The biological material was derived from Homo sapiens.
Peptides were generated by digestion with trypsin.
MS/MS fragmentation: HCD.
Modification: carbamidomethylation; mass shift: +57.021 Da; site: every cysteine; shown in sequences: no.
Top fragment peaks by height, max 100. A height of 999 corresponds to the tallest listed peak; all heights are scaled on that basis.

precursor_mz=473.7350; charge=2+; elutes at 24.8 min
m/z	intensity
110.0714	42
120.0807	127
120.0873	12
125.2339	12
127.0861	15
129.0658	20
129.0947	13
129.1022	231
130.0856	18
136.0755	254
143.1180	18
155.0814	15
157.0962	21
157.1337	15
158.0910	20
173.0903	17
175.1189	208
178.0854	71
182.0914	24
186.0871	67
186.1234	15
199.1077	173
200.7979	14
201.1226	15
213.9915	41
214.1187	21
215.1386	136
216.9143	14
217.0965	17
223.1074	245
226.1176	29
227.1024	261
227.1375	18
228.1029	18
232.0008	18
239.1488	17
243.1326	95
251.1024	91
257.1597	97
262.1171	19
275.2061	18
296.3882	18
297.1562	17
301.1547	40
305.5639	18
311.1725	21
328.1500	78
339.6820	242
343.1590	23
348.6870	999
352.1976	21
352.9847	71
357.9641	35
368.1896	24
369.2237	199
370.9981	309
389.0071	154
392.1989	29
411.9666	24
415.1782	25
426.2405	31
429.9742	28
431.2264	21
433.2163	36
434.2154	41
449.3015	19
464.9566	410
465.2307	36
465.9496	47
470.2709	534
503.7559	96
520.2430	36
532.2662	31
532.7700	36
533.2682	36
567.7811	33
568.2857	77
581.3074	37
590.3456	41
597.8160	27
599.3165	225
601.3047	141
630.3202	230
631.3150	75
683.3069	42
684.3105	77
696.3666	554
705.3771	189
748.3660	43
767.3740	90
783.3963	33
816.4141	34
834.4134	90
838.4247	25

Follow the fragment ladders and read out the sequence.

Precursor at m/z 473.7350 and 2+, hence neutral mass 945.455 Da.

Starting from water plus a proton (19.018), the y series reads from the C-terminus:
y1 175.1189: +156.1011 = R
y3 369.2237: +194.1048 = maybe P + P
y4 470.2709: +101.0472 = T
y5 599.3165: +129.0456 = E
y6 696.3666: +97.0501 = P
y7 783.3963: +87.0297 = S
Difference between MH+ and the last y ion: 163.07 = Y

Putting the steps together: YSPET<gap 194.1048>R. This is not a full sequence.

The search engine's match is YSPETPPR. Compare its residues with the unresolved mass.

PP accounts for the 194.1048 gap (calc. 194.106).
Its calculated mass is 945.456 Da, and the precursor gives 945.455.

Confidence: secure, 99%
Peak annotations:
175.1189  y1 +R
369.2237  y3 +PP
470.2709  y4 +T
599.3165  y5 +E
696.3666  y6 +P
348.6870  y6^2
783.3963  y7 +S
392.1989  y7^2
251.1024  b2 +YS
158.0910  y1-NH3
352.1976  y3-NH3
581.3074  y5-H2O
339.6820  y6-H2O^2
223.1074  a2
199.1077  internal TP
227.1024  internal PE
328.1500  internal PET
136.0755  Imm-Y